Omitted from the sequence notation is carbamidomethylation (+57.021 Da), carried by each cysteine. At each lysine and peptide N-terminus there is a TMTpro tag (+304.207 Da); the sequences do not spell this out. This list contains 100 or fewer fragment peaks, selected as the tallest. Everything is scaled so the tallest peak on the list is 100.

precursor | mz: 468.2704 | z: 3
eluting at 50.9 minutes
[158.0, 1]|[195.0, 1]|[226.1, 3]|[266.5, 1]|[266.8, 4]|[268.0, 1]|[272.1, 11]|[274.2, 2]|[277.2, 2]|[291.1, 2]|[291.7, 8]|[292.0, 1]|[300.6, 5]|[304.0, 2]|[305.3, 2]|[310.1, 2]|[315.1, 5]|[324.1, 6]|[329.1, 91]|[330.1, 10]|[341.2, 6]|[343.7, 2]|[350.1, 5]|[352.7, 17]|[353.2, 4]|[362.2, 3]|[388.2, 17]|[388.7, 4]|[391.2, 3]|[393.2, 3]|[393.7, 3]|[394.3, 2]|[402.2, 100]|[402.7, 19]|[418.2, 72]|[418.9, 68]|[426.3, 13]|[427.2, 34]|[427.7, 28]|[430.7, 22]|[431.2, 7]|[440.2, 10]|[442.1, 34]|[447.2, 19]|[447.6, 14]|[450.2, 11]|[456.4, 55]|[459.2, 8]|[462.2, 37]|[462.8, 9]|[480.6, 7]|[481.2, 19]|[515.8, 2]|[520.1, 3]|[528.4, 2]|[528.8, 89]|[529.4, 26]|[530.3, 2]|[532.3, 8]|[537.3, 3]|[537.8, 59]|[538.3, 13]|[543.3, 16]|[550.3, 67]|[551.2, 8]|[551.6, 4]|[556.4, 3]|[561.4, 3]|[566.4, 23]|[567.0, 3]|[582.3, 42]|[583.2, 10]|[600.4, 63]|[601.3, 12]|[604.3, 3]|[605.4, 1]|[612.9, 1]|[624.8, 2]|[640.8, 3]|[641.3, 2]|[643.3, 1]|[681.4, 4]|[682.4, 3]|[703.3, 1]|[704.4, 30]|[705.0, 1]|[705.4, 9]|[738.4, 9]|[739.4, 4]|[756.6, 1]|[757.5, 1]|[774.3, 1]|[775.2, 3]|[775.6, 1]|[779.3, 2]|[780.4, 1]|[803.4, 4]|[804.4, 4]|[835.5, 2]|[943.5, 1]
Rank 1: GTSPGVGTLGPR - 0.99
Formula: C54[13C]7H104N16[15N]2O19
Mass error: -0.5 ppm
Taxon: Streptomyces formicae
Residues the ladder does not order: T2-S3, P4-G5, P11-R12
Fragment annotation:
402.2: b6^2
329.1: y3
528.8: b9-18^2
550.3: b3
600.4: y6
537.8: b9^2
462.2: parent-18^3
427.2: y9^2
442.1: y4
704.4: b5
566.4: b10^2
430.7: b7^2
481.2: b8^2
352.7: b5^2
543.3: y5
601.3: y6 M+1
272.1: y2
738.4: y8-18
291.7: y6-18^2
551.2: b3 M+1
532.3: b3-18
803.4: b6
681.4: y7-18
362.2: b1

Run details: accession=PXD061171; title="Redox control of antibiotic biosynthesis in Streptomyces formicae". Species sampled: Streptomyces formicae. Sample details: material: whole-cell biomass; medium: SFM agar; time: 5 days growth. Proteins were digested with trypsin. Acquired on Orbitrap Eclipse with CID. Low-resolution MS/MS; allow 0.5 m/z on fragment masses.